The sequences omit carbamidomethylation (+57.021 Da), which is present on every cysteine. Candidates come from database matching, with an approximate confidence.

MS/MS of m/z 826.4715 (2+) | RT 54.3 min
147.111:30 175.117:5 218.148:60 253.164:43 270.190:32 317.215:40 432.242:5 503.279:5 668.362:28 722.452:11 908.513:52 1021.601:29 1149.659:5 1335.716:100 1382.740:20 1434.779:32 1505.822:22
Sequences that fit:
* LRPELLGEIQADVAK - confident, 99%
Formula: C73H126N20O23
Precursor error: -1.2 ppm
Share of listed intensity explained: 99%
Bonds covered: 9 of 14
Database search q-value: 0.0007
Precursor neutral mass: 1650.928 Da
Order not shown by the fragments: L1-R2, P3-L6, G7-E8
Ion assignments:
mz,ion
147.11,y1
218.15,y2
317.22,y3
432.24,y4
503.28,y5
1382.74,y13
270.19,b2
722.45,b6
908.51,b8
1021.60,b9
1149.66,b10
1335.72,b12
668.36,b12^2+
1434.78,b13
1505.82,b14
253.16,b2-NH3

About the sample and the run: Conditions of this sample: organism: Homo sapiens; material: dental calculus (archaeological); extract: SP3 protein extraction, trypsin digest. Protein digestion was performed with trypsin. Mass spectrometer used: Q Exactive.